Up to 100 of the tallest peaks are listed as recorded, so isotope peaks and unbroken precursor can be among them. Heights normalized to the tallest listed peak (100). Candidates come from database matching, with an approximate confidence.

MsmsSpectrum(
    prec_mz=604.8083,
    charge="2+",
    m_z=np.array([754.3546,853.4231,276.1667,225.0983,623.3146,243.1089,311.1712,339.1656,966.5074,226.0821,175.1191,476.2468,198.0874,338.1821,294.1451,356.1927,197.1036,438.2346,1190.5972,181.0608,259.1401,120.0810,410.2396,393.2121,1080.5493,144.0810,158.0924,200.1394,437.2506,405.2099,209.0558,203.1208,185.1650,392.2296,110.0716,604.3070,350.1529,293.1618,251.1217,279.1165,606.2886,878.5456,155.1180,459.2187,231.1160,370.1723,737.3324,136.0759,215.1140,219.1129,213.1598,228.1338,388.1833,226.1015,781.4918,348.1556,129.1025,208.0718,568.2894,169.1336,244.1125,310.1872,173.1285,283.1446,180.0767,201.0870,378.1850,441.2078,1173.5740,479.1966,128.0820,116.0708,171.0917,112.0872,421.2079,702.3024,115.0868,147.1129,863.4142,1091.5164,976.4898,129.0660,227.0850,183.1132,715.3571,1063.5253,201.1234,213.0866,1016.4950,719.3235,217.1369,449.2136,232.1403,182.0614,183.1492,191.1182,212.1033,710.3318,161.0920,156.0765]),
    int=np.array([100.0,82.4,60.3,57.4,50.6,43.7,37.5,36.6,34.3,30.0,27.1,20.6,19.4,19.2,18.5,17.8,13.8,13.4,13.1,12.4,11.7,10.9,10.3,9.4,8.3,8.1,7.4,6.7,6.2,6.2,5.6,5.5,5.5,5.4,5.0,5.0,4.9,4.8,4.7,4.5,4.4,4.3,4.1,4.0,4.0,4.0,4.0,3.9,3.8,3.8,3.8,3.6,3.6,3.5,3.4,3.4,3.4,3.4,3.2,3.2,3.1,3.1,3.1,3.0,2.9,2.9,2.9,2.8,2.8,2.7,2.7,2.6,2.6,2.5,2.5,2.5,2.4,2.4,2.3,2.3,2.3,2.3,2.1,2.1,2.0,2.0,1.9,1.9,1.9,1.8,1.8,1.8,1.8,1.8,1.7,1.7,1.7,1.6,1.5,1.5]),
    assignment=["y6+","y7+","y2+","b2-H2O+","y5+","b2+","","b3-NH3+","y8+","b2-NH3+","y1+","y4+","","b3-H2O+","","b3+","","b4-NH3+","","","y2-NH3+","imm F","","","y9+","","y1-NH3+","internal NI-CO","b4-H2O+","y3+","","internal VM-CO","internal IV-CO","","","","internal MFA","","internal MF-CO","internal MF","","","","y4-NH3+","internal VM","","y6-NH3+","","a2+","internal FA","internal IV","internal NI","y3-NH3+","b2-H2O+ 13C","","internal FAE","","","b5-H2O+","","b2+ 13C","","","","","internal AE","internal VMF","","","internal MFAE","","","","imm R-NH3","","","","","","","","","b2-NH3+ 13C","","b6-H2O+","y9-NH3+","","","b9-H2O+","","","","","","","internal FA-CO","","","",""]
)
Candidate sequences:
#1 QNIVMFAETR 99%
PTMs: none
Chemical formula: C52H85N15O16S
Intensity explained: 73%
Bonds covered: 9 of 9
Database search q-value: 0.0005
Stretches of unproven order: none

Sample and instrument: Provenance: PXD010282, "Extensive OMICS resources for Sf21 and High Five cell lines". Organisms in this study: Spodoptera frugiperda and Trichoplusia ni. Conditions of this sample: strain: Sf21; material: cells; extract: tryptic peptides, high pH reversed-phase prefractionated; method: MaxQuant Andromeda peak list, HCD FTMS. Digestion enzyme: trypsin. Where isotope peaks gave a fragment's charge, it was converted to its singly charged m/z.